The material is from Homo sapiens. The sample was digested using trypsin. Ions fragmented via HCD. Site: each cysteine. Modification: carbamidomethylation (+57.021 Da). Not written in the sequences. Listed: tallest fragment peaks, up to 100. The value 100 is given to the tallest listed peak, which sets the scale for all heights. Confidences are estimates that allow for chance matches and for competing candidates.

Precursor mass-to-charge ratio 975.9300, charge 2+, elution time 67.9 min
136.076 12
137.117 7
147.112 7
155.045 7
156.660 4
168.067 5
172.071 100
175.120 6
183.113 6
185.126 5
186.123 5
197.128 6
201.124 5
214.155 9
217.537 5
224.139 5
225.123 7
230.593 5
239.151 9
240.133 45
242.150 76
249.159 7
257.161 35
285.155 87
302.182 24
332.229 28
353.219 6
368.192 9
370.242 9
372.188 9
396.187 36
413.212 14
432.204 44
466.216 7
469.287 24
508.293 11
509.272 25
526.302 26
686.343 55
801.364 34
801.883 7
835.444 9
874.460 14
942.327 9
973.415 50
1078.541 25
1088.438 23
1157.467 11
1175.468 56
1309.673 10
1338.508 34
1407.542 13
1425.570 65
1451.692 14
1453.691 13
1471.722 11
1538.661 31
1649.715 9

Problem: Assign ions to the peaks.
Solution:
* 172.07 = b(2)
* 285.16 = b(3)
* 242.15 = int(IQ)
* 1425.57 = b(13)
* 1175.47 = y(11)
* 686.34 = y(6)
* 973.42 = y(9)
* 396.19 = b(4)-NH3
* 257.16 = a(3)
* 801.36 = y(7)
* 1538.66 = y(14)
* 332.23 = y(3)
* 526.30 = b(5)
* 509.27 = b(5)-NH3
* 469.29 = y(4)
* 1088.44 = y(10)
* 413.21 = b(4)
* 1407.54 = b(13)-H2O
* 136.08 = Imm-Y
* 508.29 = b(5)-H2O
* 1157.47 = y(11)-H2O
* 214.16 = int(IQ-CO)
* 147.11 = y(1)
* 155.05 = b(2)-NH3
* 183.11 = int(LS-H2O)
* 201.12 = int(LS)
* 186.12 = int(GK)

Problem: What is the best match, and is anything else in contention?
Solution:
1. GNIQLSYSDGDDCGHGKK (secure)

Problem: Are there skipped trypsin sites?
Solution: Number missed: 1, directly after K17.

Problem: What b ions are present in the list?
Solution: b2, b3, b4, b5 and b13.